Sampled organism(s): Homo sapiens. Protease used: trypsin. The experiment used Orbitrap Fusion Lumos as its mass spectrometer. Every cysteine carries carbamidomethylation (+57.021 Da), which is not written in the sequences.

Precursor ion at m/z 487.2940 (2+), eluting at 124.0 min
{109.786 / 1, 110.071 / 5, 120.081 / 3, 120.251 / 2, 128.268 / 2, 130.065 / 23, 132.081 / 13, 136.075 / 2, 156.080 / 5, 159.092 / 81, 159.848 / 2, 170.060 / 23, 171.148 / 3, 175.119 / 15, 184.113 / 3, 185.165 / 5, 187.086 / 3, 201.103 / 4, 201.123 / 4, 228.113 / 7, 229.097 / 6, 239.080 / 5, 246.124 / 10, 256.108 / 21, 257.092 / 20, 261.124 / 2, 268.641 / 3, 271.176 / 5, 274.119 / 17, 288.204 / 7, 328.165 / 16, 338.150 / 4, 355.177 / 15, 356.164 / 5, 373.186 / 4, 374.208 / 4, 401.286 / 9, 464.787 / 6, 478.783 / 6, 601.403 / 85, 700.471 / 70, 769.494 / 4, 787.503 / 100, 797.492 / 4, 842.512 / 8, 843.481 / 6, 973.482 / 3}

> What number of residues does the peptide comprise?
Residue count: 8.

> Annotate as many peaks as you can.
y_1 +R 175.12, y_2 +L 288.20, y_3 +L 401.29, y_5 +IS 601.40, y_6 +V 700.47, y_7 +S 787.50, b_2 +WS 274.12, b_3 +V 373.19, y_2-NH3 271.18, y_7-H2O 769.49, b_2-H2O 256.11, b_3-H2O 355.18, a_2 246.12, p-NH3^2 478.78, IS internal 201.12, immonium W 159.09

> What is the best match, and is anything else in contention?
1. WSVISLLR 0.99

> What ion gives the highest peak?
Identity of m/z 787.503: y_7 - the last 7 residues (SVISLLR), charge 1+.

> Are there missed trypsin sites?
Missed cleavages: none.

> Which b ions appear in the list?
b2 and b3.